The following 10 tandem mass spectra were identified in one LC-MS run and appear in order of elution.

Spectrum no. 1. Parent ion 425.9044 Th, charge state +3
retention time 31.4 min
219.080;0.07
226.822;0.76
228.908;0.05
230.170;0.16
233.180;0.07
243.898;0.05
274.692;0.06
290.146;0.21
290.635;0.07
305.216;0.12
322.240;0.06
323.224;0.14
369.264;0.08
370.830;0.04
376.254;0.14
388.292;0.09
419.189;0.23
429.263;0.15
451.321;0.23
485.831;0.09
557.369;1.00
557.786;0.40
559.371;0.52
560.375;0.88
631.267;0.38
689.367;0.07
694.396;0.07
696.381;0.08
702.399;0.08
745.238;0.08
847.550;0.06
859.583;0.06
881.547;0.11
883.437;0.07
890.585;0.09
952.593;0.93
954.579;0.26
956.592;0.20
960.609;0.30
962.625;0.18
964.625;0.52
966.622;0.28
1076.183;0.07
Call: [+304.2071]-ALRPDEDR [0.90]
Modified residues: a TMTpro tag on the N-terminus
What each peak is: y5 (631.267), y3 (419.189), y2 (290.146), b5++ (429.263), b3++ (323.224), b1 (376.254), whole tag (305.216), y7-NH3 (883.437)

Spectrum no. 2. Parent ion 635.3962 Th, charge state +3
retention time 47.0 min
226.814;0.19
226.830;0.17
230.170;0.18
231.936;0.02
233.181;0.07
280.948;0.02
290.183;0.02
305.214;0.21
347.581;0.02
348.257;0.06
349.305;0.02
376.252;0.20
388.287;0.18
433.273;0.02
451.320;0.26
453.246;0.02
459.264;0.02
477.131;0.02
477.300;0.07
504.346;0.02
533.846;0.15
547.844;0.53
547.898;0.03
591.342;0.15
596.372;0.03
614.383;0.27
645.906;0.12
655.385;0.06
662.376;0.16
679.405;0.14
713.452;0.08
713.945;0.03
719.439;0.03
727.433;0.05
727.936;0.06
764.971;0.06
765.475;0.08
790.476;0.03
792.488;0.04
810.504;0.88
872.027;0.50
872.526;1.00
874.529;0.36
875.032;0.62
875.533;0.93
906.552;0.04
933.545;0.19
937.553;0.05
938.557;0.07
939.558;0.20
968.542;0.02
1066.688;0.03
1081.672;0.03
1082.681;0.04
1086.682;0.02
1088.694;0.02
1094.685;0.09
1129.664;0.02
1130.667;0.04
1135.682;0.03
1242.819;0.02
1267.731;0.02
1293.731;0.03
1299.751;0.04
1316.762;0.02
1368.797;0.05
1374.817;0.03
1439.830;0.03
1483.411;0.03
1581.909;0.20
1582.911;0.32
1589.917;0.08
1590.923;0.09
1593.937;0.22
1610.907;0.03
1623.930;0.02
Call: [+304.2071]-ATNAK[+304.2071]PVYK[+304.2071] [0.99]
Modified residues: a TMTpro tag on the N-terminus, a TMTpro tag on K5 and a TMTpro tag on K9
What each peak is: y4 (810.504), b5++ (547.844), y2 (614.383), y1 (451.320), whole tag (305.214), b1 (376.252), b4 (662.376), b3 (591.342), b7++ (645.906), b5 (1094.685), y3 (713.452), y8++ M+1 (765.475), b2 (477.300), a1 (348.257), b8++ M+1 (727.936), y8++ (764.971), b8++ (727.433), a5 (1066.688), int TNAK[+304.2071] (719.439), b6++ (596.372)

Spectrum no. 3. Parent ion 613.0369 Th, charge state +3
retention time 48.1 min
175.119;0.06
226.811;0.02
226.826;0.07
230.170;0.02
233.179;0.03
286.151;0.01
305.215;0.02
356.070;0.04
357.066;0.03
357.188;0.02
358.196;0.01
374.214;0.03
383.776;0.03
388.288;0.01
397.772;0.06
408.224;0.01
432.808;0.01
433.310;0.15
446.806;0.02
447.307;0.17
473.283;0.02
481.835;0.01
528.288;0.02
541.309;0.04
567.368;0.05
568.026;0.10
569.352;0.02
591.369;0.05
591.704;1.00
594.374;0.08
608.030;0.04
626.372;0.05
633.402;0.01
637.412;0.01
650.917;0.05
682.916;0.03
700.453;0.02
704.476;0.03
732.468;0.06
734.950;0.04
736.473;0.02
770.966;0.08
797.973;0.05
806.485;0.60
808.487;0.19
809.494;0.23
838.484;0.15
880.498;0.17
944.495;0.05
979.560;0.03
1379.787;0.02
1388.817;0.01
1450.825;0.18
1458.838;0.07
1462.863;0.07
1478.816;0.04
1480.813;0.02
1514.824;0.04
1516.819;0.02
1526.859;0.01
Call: [+304.2071]-GK[+304.2071]VPM[+15.9949]NIVAQR [0.90]
Modified residues: a TMTpro tag on the N-terminus, a TMTpro tag on K2 and oxidation on M5
What each peak is: p-CH4SO+++ (591.704), b3++ (447.307), y8-CH4SO (880.498), y10-NH3 (1458.838), y1 (175.119), b2++ (397.772), b6++ (626.372), y8 (944.495), y3 (374.214), b7++ (682.916), y4 (473.283), b5++ (569.352), whole tag (305.215), y3-NH3 (357.188), y2-NH3 (286.151)

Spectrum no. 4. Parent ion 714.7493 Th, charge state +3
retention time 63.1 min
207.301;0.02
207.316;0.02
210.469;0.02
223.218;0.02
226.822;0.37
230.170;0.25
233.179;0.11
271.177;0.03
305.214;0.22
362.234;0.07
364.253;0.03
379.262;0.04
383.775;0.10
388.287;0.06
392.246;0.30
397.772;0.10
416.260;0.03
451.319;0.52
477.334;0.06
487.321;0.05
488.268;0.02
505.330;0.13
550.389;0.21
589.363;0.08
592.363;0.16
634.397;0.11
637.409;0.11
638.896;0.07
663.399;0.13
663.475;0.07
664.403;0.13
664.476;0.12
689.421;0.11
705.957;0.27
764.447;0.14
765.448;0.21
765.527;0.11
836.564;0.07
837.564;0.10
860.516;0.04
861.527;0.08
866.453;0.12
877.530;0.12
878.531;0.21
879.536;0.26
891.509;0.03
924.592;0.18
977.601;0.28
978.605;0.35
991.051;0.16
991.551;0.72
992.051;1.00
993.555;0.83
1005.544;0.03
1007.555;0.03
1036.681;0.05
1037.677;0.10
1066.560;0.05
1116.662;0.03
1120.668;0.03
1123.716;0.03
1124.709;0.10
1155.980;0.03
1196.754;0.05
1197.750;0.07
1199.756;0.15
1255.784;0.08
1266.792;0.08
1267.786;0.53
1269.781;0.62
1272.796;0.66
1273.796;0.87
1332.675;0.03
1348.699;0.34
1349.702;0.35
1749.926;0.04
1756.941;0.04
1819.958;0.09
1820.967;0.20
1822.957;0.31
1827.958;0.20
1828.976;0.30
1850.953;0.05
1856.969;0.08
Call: [+304.2071]-GK[+304.2071]PGQTVTWYQLR [0.90]
Modified residues: a TMTpro tag on the N-terminus and a TMTpro tag on K2
What each peak is: y11 M+1 (1349.702), y11 (1348.699), whole tag (305.214), y6 (866.453), b8++ (689.421), b2++ (397.772), b6++ (589.363), b7++ (638.896), b1 (362.234), y8 (1066.560), y3 (416.260), y2-NH3 (271.177)
Likely also present: [+304.2071]-SISATLVK[+304.2071]/2 at m/z 713.96, with y1 (451.319), b2 (505.330), y2 (550.389), b3 (592.363), b4 (663.399), y3 (663.475), b5 (764.447), b6 (877.530)

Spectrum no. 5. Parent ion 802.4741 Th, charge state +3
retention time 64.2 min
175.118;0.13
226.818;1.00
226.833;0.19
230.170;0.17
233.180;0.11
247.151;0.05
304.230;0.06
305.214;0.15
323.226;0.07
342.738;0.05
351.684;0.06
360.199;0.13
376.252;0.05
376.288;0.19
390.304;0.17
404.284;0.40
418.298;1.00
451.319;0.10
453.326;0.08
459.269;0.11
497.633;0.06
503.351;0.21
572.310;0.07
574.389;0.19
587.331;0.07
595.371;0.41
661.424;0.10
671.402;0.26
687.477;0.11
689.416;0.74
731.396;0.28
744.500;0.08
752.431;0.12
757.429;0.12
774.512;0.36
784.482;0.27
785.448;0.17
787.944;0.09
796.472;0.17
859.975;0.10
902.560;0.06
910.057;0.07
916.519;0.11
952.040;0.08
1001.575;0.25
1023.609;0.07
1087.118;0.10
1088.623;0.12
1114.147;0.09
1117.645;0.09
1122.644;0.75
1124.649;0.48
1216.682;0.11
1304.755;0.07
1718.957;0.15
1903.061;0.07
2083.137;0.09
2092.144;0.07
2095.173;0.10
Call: [+304.2071]-VVALGSAAQDK[+304.2071]GLQVGQR [0.99]
Modified residues: a TMTpro tag on the N-terminus and a TMTpro tag on K11
What each peak is: y8++ (595.371), b1 (404.284), y17++ (1001.575), b2 (503.351), a1 (376.288), b3 (574.389), p-H2O+++ (796.472), whole tag (305.214), y14 (1718.957), y1 (175.118), y3 (360.199), y11++ (752.431), y7 (757.429), y4 (459.269), y15++ (916.519), b4 (687.477), b10 (1216.682), y14++ (859.975), y12++ (787.944), b5 (744.500), y16++ (952.040), b13++ (910.057), y16 (1903.061), y5 (587.331), y9 (1304.755), b15++ (1023.609), b7 (902.560)

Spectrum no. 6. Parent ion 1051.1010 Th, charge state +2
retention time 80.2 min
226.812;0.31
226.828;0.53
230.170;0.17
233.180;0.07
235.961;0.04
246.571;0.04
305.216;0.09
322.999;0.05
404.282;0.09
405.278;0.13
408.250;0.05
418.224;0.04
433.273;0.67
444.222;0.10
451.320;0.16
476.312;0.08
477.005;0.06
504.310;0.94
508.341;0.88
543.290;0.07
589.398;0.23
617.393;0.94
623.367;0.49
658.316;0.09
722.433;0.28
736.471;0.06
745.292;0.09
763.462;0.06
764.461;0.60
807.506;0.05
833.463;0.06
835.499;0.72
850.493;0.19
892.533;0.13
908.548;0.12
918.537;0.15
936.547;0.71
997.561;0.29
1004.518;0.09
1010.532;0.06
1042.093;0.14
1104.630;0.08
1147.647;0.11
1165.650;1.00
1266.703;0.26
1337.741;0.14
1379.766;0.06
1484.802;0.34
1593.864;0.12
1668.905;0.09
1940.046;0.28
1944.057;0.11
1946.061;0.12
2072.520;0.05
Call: [+304.2071]-QAIFATPAFQVDGK[+304.2071] [0.99]
Modified residues: a TMTpro tag on the N-terminus and a TMTpro tag on K14
What each peak is: y8 (1165.650), b3 (617.393), b2 (504.310), y2 (508.341), b5 (835.499), b6 (936.547), b1 (433.273), b4 (764.461), y3 (623.367), y11 (1484.802), y6 (997.561), y4 (722.433), y9 (1266.703), a3 (589.398), y5 (850.493), y1 (451.320), b6-H2O (918.537), p-H2O++ (1042.093), y10 (1337.741), a1 (405.278), a6 (908.548), b12 (1593.864), y8-H2O (1147.647), int PAFQ (444.222), int PAFQVD (658.316), whole tag (305.216), b8 (1104.630), a2 (476.312), int PAFQV (543.290), y5-NH3 (833.463), b10 (1379.766), a4 (736.471), a5 (807.506)

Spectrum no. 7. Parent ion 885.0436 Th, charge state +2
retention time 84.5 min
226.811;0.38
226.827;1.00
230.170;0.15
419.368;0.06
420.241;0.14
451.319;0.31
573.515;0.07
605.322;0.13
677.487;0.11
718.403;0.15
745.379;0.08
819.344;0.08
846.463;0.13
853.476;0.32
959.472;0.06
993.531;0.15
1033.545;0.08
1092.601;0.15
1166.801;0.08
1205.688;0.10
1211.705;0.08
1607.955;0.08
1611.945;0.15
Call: [+304.2071]-DGQIQFVLLK[+304.2071] [0.99]
Modified residues: a TMTpro tag on the N-terminus and a TMTpro tag on K10
What each peak is: y1 (451.319), b6 (993.531), b7 (1092.601), b4 (718.403), b1 (420.241), b5 (846.463), b3 (605.322), y3 (677.487), b8 (1205.688)

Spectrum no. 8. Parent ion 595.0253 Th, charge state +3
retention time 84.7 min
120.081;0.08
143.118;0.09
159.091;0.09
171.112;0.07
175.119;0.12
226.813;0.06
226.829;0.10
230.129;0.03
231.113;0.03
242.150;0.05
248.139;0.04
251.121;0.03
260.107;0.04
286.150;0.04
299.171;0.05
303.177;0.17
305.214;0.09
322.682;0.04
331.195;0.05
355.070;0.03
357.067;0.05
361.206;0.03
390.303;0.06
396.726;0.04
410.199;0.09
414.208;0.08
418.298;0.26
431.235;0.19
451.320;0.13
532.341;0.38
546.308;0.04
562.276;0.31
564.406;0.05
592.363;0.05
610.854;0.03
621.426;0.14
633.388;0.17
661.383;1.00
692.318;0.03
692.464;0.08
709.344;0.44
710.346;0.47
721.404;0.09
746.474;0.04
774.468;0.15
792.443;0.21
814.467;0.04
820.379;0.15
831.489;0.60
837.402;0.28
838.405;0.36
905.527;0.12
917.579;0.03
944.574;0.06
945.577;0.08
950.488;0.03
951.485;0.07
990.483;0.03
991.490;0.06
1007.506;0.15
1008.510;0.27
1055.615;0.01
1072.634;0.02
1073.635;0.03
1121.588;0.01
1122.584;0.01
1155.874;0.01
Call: [+304.2071]-STVEAIWAGIK[+304.2071] [0.90]
Modified residues: a TMTpro tag on the N-terminus and a TMTpro tag on K11
What each peak is: b5 (792.443), y3 (621.426), y1 (451.320), b6 (905.527), Imm-W (159.091), b4 (721.404), whole tag (305.214), y4 (692.464), y2 (564.406), b3 (592.363)
Likely also present: [+304.2071]-LNELGLQFMQGAR/3 at m/z 594.33, with y1 (175.119), y3 (303.177), y4 (431.235), b2 (532.341), y5 (562.276), b3 (661.383), y6 (709.344), b4 (774.468), b5 (831.489), y7 (837.402), b6 (944.574), y8 (950.488), y9 (1007.506), b7 (1072.634)

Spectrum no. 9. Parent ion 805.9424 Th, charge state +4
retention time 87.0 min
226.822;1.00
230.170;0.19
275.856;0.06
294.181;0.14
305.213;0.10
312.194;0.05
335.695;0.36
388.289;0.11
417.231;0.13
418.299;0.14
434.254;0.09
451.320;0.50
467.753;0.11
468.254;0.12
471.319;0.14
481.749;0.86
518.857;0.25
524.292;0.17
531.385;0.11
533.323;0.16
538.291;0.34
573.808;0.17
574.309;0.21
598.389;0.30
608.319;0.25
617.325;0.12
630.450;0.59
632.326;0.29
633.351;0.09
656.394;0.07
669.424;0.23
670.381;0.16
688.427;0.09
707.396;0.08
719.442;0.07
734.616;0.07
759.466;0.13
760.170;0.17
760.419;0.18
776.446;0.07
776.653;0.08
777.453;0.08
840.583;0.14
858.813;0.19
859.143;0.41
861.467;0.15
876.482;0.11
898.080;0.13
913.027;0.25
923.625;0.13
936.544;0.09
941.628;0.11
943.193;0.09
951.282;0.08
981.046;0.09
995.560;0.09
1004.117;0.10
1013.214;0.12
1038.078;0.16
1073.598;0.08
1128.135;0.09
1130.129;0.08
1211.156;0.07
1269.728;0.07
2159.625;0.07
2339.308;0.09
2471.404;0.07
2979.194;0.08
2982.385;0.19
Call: [+304.2071]-VEHYEIASYGTLATLAEQLGYRK[+304.2071] [0.90]
Modified residues: a TMTpro tag on the N-terminus and a TMTpro tag on K23
What each peak is: b5++ (481.749), y1 (451.320), b3++ (335.695), b6++ (538.291), b8-H2O++ (608.319), y14++ (913.027), b7++ M+1 (574.309), b7++ (573.808), b2 (533.323), b3 (670.381), y16++ (1038.078), b4++ (417.231), b8++ (617.325), whole tag (305.213), y18++ (1130.129), y11++ (777.453), y17++ (1073.598)

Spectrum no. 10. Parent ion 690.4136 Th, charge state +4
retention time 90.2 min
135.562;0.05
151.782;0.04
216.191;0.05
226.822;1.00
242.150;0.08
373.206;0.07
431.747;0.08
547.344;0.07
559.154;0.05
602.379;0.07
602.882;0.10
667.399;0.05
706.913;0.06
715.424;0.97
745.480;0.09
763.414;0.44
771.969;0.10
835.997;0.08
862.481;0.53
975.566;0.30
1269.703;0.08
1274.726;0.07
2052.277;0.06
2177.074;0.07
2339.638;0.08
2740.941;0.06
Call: [+304.2071]-EISEVLLQLPELQNIAGK[+304.2071]R [0.90]
Modified residues: a TMTpro tag on the N-terminus and a TMTpro tag on K18
What each peak is: y10++ (715.424), b5 (862.481), b4 (763.414), b6 (975.566), y11++ (771.969), y8++ M+1 (602.882), int LQ (242.150), y12++ (835.997), b2 (547.344), y8++ (602.379), y10-NH3++ (706.913)

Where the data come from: Digestion was done with trypsin. The instrument was Orbitrap Fusion Lumos.